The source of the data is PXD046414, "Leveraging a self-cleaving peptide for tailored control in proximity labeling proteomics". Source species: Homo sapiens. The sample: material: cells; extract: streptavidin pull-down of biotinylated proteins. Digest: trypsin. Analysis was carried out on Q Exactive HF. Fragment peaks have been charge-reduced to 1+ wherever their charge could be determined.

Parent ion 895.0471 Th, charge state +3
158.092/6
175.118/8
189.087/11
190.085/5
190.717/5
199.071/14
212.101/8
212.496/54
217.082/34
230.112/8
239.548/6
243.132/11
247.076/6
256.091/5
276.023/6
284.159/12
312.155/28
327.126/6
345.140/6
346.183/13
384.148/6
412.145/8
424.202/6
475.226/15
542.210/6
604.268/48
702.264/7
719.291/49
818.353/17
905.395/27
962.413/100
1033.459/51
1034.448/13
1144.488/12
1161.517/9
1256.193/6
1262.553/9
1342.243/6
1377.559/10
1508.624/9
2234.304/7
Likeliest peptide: DTLEGAGDTSEVMDTQAGSVDEENGR
Probability: 99%
Next best: none
PTMs: none | Formula: C104H167N31O50S | Mass error: -0.2 ppm | Share of listed intensity explained: 75% | Bond coverage: 13 of 25 | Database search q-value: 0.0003 | Protein: Set1/Ash2 histone methyltransferase complex subunit ASH2 (ASH2L, Q9UBL3)
Fragment ions: 158.092 -> y1-NH3 | 175.118 -> y1 | 189.087 -> a2 | 199.071 -> b2-H2O | 212.101 -> int(TQ-H2O) | 217.082 -> b2 | 230.112 -> int(TQ) | 243.132 -> int(LE) | 247.076 -> int(MD) | 312.155 -> b3-H2O | 345.140 -> int(DTQ) | 346.183 -> y3 | 475.226 -> y4 | 604.268 -> y5 | 702.264 -> y6-NH3 | 719.291 -> y6 | 818.353 -> y7 | 905.395 -> y8 | 962.413 -> y9 | 1033.459 -> y10 | 1144.488 -> y11-NH3 | 1161.517 -> y11 | 1262.553 -> y12 | 1508.624 -> y14